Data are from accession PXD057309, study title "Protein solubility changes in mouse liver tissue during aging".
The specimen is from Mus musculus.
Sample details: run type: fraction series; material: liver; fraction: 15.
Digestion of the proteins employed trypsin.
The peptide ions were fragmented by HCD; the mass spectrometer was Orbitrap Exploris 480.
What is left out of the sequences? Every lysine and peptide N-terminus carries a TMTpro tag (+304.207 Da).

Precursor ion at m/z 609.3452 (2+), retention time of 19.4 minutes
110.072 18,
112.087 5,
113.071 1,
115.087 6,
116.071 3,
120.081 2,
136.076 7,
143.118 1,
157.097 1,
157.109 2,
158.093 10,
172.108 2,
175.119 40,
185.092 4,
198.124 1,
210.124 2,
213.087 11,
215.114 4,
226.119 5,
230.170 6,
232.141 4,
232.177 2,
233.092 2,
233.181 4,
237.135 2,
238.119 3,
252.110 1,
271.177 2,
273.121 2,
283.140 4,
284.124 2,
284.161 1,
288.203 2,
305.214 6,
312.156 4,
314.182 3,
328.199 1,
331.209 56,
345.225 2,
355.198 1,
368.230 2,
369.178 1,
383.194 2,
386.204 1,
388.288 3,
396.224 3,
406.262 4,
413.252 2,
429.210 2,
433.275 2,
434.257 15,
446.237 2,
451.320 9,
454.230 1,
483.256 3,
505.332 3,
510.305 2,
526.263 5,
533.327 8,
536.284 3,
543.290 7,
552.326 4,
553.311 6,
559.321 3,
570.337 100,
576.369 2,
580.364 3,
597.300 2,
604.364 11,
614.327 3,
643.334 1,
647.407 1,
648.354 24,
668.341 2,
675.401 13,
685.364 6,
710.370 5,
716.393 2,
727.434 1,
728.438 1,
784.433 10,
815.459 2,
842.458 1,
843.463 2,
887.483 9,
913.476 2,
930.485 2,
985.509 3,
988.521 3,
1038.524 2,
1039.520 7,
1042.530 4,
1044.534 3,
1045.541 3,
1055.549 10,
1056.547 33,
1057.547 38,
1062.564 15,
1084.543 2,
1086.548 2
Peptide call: EVAAPDVGR (near certain)
PTMs: only the fixed ones
Formula: C46[13C]7H89N13[15N]2O17
Calculated monoisotopic mass: 1216.6736 Da
Precursor mass error: +1.8 ppm
Intensity explained: 37%
Backbone bonds with an ion: 8 of 8
Protein: Flotillin-2 (Flot2, Q60634)
Protein's organism: Mus musculus
Observed mass: 1216.676 Da
Order taken from the database: none
What each peak is:
* 112.087 = Imm-R-NH3
* 157.109 = y1-H2O
* 158.093 = y1-NH3
* 175.119 = y1
* 215.114 = y2-NH3
* 232.141 = y2
* 284.124 = int(APD)
* 305.214 = intact tag
* 312.156 = int(PDV)
* 314.182 = y3-NH3
* 331.209 = y3
* 369.178 = int(PDVG)
* 383.194 = int(APDV)
* 406.262 = a1
* 429.210 = y4-NH3
* 434.257 = b1
* 446.237 = y4
* 505.332 = a2
* 526.263 = y5-NH3
* 533.327 = b2
* 543.290 = y5
* 576.369 = a3
* 597.300 = y6-NH3
* 604.364 = b3
* 614.327 = y6
* 647.407 = a4
* 668.341 = y7-NH3
* 675.401 = b4
* 685.364 = y7
* 784.433 = y8
* 887.483 = b6